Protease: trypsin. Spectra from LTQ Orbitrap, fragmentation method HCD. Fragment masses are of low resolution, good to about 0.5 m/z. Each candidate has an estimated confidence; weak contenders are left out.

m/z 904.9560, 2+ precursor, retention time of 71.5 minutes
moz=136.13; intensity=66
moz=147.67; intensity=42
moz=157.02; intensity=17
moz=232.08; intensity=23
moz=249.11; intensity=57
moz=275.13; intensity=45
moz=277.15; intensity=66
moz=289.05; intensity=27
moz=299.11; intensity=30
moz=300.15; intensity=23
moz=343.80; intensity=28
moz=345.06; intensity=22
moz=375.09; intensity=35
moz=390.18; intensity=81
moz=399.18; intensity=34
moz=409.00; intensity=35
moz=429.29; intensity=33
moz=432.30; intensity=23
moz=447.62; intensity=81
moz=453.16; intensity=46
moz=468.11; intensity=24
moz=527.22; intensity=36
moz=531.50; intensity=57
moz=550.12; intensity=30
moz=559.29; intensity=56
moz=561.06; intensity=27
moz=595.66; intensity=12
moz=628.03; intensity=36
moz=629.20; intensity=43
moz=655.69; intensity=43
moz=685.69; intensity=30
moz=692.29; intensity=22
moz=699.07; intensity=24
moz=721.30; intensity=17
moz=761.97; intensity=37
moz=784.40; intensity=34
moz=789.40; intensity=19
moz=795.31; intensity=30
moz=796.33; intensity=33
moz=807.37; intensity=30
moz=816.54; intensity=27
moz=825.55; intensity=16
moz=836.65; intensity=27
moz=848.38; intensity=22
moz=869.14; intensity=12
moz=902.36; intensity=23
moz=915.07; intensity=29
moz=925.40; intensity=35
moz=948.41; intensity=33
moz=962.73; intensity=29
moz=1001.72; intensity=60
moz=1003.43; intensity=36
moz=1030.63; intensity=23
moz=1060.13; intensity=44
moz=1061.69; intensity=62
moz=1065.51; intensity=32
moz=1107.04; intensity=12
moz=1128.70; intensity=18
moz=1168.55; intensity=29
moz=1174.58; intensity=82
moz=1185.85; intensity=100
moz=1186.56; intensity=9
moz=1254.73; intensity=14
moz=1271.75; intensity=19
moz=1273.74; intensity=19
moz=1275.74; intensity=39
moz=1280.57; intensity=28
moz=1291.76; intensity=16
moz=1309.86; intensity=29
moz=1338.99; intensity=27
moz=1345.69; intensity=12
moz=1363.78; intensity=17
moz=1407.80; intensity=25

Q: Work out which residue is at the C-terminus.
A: Lysine, i.e. K.

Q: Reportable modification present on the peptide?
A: Affirmative: carbamidomethylation on C9 and carbamidomethylation on C11.

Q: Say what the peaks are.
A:
* 527.22 = y5
* 948.41 = y8
* 1061.69 = y9
* 531.50 = y9(2+)
* 1174.58 = y10
* 1275.74 = y11
* 848.38 = y15(2+)
* 277.15 = b2
* 1345.69 = y12-NH3
* 429.29 = b4-H2O
* 249.11 = a2
* 390.18 = y4 or b3
* 136.13 = immonium Y

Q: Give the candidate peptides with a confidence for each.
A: IYLGSTLLC(+57.02)TC(+57.02)HGVSK
Est. probability: 99%

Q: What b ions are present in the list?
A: b2.

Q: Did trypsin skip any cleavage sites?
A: No, none.